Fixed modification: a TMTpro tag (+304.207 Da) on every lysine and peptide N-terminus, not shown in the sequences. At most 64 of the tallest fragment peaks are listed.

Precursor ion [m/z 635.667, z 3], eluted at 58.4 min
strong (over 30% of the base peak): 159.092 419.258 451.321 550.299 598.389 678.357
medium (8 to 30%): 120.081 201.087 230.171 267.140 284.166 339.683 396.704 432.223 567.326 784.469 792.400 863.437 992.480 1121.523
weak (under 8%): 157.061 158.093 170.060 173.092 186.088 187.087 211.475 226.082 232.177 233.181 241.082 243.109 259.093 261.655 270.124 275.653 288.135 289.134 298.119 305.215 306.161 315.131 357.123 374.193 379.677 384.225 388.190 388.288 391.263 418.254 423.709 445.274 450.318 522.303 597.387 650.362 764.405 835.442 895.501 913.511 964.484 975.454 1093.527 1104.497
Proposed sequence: NMQNAEEWFK
Estimated probability: 99%
PTMs: only the fixed ones | Molecular formula: C73[13C]14H131N17[15N]4O24S | Calculated monoisotopic mass: 1903.9748 Da | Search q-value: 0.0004 | Precursor neutral mass: 1903.979 Da | Order taken from the database: none
Ions assigned: 120.081 imm. F, 158.093 NA-CO internal, 159.092 imm. W, 173.092 AE-CO internal, 186.088 NA internal, 201.087 AE internal, 241.082 EE-H2O internal, 243.109 QN internal, 259.093 EE internal, 305.215 cleaved tag, 315.131 NAE internal, 384.225 y3-NH3++, 391.263 a1+, 419.258 b1+, 451.321 y1+, 522.303 a2+, 550.299 b2+, 598.389 y2+, 650.362 a3+, 678.357 b3+, 764.405 a4+, 784.469 y3+, 792.400 b4+, 835.442 a5+, 863.437 b5+, 895.501 y4-H2O+, 913.511 y4+, 964.484 a6+, 975.454 b6-NH3+, 992.480 b6+, 1093.527 a7+, 1104.497 b7-NH3+, 1121.523 b7+

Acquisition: Species: Mus musculus. Conditions of this sample: material: whole brain. The proteins had been digested by trypsin. Instrument and fragmentation method: Q Exactive HF-X, HCD.